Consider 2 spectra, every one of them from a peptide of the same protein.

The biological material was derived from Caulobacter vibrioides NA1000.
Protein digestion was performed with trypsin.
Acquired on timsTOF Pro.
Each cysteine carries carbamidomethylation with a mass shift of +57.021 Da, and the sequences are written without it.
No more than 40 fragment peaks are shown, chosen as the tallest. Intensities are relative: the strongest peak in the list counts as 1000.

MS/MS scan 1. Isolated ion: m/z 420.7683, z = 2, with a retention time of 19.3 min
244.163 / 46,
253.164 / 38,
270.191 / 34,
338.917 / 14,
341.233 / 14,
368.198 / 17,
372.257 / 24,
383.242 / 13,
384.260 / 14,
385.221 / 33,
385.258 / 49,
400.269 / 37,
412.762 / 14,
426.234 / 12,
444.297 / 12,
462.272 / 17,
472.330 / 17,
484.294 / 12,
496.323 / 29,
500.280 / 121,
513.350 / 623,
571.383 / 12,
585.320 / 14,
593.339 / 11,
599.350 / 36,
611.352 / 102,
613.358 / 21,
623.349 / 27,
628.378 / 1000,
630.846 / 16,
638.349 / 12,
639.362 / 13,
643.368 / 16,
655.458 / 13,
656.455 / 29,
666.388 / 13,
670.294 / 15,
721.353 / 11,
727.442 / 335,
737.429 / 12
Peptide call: LVDLRPK (confidence 0.99)
What each peak is: {"628.378": "y5", "513.350": "y4", "727.442": "y6", "611.352": "y5-NH3", "244.163": "y2", "400.269": "y3", "270.191": "int(LR)", "385.221": "int(DLR)", "496.323": "y4-NH3", "383.242": "y3-NH3"}

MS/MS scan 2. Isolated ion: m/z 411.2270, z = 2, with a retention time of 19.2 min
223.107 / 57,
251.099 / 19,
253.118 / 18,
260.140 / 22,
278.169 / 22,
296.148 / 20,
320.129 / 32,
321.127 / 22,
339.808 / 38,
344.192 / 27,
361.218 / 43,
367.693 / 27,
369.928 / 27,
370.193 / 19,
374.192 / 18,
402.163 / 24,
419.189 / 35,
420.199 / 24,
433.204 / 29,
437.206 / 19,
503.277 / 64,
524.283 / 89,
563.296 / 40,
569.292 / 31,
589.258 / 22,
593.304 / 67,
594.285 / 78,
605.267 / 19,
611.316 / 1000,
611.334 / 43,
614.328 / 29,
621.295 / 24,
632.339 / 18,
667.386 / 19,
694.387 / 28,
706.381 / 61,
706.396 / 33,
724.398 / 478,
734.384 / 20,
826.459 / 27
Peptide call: PISYSVR (confidence 0.98)
What each peak is: {"611.316": "y5", "724.398": "y6", "524.283": "y4", "594.285": "y5-NH3", "593.304": "y5-H2O", "706.381": "y6-H2O", "361.218": "y3", "344.192": "y3-NH3", "437.206": "int(SYSV)"}

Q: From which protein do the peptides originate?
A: Serine hydroxymethyltransferase (glyA, Q9A8J6).

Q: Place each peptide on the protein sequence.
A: PISYSVR (149-155), LVDLRPK (326-332).

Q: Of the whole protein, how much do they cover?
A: The peptides cover 14 of the 429 residues, i.e. 3%.